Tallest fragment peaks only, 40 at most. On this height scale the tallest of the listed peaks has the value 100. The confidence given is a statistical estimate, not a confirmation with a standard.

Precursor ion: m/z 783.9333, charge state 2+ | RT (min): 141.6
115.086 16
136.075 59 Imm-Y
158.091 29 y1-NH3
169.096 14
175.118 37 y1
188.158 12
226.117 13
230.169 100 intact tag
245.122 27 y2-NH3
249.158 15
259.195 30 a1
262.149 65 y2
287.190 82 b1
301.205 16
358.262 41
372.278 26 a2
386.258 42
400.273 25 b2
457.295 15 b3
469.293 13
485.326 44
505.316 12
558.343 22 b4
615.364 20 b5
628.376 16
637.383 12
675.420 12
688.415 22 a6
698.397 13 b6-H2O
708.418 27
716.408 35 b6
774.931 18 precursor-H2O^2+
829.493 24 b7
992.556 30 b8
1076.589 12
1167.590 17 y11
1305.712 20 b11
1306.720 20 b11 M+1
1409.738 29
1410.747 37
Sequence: [+229.1629]-GLGTGTLYIAESR, 0.99
Modifications: a TMT 6/10/11-plex tag on the N-terminus | Calculated monoisotopic mass: 1565.8616 Da | Bond coverage: 10 of 12 | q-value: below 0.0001

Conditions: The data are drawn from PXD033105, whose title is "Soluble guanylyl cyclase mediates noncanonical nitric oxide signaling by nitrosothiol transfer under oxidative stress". Organisms in this study: Mus musculus and Rattus norvegicus. Cleaved with trypsin. MS/MS acquired on Q Exactive HF.